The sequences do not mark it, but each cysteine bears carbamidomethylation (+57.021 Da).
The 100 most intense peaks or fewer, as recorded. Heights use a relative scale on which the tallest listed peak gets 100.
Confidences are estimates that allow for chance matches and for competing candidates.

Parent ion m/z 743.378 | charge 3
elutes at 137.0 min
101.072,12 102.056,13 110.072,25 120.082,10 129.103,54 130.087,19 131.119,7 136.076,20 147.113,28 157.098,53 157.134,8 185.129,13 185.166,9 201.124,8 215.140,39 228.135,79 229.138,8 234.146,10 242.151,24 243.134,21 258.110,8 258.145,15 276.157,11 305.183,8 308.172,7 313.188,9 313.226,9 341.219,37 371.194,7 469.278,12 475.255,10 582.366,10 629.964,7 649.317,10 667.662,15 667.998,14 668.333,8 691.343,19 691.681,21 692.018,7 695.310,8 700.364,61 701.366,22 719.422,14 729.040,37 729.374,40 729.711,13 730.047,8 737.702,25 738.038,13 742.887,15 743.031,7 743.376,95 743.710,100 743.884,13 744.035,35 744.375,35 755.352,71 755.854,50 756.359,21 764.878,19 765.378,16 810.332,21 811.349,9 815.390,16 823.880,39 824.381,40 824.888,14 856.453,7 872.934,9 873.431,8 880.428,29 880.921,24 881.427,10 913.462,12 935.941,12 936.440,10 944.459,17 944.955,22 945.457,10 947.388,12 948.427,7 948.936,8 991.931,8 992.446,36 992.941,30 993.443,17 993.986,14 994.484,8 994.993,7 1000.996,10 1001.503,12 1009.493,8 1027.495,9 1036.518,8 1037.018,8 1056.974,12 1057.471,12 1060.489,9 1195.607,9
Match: (carb)-LALQLHPDRNPDDPQAQEK
Confidence: 99%
Elemental formula: C94H150N30O33 | Theoretical neutral mass: 2227.0982 Da | Matched intensity: 67% | Backbone bonds with an ion: 12 of 18 | From protein: DnaJ homolog subfamily B member 11 (DNAJB11, Q9UBS4) | Location: 48-66 | Residues the ladder does not order: P7-D8, R9-D12, P14-Q15, A16-Q17
Peaks accounted for:
m/z 101.072: Q immonium
m/z 102.056: E immonium
m/z 110.072: H immonium
m/z 129.103: a1
m/z 130.087: y1-NH3
m/z 147.113: y1
m/z 157.098: b1
m/z 157.134: internal-AL-CO
m/z 185.129: internal-AL
m/z 228.135: b2
m/z 229.138: b2 iso1
m/z 242.151: internal-LQ
m/z 258.110: internal-QE
m/z 258.145: y2-H2O
m/z 276.157: y2
m/z 313.188: internal-ALQ
m/z 313.226: a3
m/z 341.219: b3
m/z 469.278: b4
m/z 475.255: y4
m/z 582.366: b5
m/z 649.317: y11^2
m/z 667.662: y17^3
m/z 667.998: y17^3 iso1
m/z 668.333: y17^3 iso2
m/z 691.343: y18^3
m/z 691.681: y18^3 iso1
m/z 692.018: y18^3 iso2
m/z 695.310: internal-PDRNPD
m/z 700.364: y6
m/z 701.366: y6 iso1
m/z 719.422: b6
m/z 737.702: precursor-NH3^3
m/z 738.038: precursor-NH3^3 iso1
m/z 743.376: precursor^3
m/z 743.710: precursor^3 iso1
m/z 755.352: y13^2
m/z 755.854: y13^2 iso1
m/z 756.359: y13^2 iso2
m/z 764.878: b13^2
m/z 765.378: b13^2 iso1
m/z 815.390: y7
m/z 823.880: y14^2
m/z 824.381: y14^2 iso1
m/z 824.888: y14^2 iso2
m/z 880.428: y15^2
m/z 935.941: y16-NH3^2
m/z 936.440: y16-NH3^2 iso1
m/z 944.459: y16^2
m/z 944.955: y16^2 iso1
m/z 945.457: y16^2 iso2
m/z 1000.996: y17^2
m/z 1001.503: y17^2 iso1
m/z 1027.495: y18-H2O^2
m/z 1036.518: y18^2
m/z 1037.018: y18^2 iso1

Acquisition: The specimen is from Homo sapiens. Recorded for this sample: material: cell line; strain: TYKNU. Cleavage enzyme: trypsin. Tandem mass spectra were obtained by HCD.